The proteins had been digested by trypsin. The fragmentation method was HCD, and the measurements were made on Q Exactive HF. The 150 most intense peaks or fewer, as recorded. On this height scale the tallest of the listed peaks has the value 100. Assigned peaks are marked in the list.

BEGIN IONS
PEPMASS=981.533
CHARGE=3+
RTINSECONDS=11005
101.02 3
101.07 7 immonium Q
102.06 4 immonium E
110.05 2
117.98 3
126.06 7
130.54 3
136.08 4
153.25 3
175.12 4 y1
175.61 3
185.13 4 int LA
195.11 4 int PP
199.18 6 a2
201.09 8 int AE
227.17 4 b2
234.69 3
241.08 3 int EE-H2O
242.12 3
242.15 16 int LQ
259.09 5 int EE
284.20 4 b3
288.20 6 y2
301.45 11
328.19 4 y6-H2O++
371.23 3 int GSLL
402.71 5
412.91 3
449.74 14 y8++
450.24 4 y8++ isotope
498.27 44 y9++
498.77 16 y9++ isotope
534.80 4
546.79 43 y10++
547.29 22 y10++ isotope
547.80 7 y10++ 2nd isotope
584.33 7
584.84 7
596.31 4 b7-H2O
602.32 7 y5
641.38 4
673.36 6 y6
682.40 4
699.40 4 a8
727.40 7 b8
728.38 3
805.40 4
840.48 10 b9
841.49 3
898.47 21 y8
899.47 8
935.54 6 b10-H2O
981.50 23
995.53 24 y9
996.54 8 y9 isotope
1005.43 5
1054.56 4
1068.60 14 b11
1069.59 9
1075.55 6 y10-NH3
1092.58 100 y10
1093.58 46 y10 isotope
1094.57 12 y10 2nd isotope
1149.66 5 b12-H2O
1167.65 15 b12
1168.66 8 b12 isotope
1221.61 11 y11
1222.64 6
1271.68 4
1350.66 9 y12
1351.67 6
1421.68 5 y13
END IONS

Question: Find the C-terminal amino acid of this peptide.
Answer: Residue: arginine (R).

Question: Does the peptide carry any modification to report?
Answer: No, nothing to report.

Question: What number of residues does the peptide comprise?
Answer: 28 residues in total.

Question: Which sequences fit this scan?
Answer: LLGADGSLLLDVLQLAEEPPPQAGQELR
Posterior probability: 0.99
Lower-ranked matches: none found

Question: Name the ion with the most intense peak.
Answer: For m/z 1092.58, the assignment is y10: the last 10 residues (PPPQAGQELR), charge 1+.